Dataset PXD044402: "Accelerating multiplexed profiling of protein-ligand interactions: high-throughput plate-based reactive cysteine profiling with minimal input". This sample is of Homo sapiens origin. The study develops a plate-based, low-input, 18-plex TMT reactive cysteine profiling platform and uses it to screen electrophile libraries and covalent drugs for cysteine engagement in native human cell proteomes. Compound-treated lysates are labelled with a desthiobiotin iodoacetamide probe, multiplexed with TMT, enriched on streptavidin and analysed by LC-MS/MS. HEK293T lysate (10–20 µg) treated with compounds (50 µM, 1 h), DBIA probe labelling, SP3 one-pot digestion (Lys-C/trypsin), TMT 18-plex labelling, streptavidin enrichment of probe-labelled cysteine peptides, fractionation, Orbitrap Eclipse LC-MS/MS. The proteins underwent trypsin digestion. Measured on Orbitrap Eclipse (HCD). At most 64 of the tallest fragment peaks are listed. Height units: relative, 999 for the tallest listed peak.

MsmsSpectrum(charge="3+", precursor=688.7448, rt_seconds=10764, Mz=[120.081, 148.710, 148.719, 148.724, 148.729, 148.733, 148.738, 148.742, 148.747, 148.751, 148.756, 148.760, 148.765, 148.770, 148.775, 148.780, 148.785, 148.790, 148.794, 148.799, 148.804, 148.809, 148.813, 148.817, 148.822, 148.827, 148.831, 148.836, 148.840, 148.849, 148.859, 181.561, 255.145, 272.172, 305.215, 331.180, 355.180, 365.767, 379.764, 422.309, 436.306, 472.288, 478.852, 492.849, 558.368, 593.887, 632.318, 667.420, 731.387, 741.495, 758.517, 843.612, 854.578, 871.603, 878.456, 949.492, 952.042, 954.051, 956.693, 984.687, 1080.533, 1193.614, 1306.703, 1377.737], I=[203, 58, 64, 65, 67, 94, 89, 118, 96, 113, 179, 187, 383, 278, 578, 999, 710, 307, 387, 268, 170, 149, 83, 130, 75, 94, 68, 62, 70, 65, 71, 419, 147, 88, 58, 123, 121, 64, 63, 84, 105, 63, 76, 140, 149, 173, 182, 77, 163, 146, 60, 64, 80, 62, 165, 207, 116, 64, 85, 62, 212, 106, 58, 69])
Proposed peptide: [TMTpro]-RLIALLMAFVC[Carbamidomethyl]SLPR, high
Elemental formula: C88[13C]7H163N23[15N]2O21S2 | Calculated mass: 2063.2072 Da | Observed mass: 2063.213 Da | Residues the ladder does not order: R1-I3, S12-L13, P14-R15
Matched peaks:
y9 1080.533
y8 949.492
Imm-F 120.081
y5 632.318
b8^2 593.887
y7 878.456
y6 731.387
b7^2 558.368
y2-NH3 255.145
b4-NH3 741.495
b6^2 492.849
y10 1193.614
b5^2 436.306
y2 272.172
a6 956.693
b5-NH3 854.578
b9^2 667.420
y12 1377.737
a5 843.612
y4 472.288
b4^2 379.764
b5 871.603
b6 984.687
b4 758.517
whole tag 305.215
y11 1306.703